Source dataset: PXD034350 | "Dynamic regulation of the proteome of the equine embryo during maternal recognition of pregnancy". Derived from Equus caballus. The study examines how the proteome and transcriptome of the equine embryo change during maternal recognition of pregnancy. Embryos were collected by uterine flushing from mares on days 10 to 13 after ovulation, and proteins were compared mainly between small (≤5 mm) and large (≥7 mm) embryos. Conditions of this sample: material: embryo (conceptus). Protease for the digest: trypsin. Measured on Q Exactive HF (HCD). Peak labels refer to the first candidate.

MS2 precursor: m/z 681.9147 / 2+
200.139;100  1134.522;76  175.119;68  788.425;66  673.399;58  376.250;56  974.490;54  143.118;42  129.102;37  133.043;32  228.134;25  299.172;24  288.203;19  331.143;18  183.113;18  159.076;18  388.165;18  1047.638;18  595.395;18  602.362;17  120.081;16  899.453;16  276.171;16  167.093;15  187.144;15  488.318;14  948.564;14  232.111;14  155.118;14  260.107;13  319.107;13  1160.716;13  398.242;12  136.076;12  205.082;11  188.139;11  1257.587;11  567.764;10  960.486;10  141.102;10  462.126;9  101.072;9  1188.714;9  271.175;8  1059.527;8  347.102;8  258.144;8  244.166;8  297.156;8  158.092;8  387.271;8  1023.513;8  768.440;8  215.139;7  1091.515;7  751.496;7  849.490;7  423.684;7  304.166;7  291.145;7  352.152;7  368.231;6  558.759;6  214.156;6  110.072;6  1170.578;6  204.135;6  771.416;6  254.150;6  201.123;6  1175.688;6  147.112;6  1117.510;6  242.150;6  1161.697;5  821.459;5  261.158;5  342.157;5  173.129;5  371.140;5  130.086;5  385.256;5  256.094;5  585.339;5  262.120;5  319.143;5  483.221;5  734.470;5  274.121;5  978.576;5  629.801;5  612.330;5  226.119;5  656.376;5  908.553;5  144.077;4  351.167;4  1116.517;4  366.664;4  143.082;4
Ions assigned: y1 (175.12), y2 (288.20), y3 (385.26), y5 (595.40), y6 (751.50), y6^2+ (376.25), b2 (299.17), b3 (398.24), b5 (612.33), b6 (768.44), b8 (978.58), b10 (1188.71), y1-NH3 (158.09), y3-NH3 (368.23), y6-NH3 (734.47), y7-NH3 (849.49), y8-NH3 (948.56), y9-NH3 (1047.64), y10-NH3 (1175.69), a1 (143.12), a2 (271.18), a10 (1160.72), parent-NH3^2+ (673.40), Q immonium (101.07)
Proposed sequence: (cam)-LQVVDRPLPIR, probability 75%
Measured neutral mass: 1361.815 Da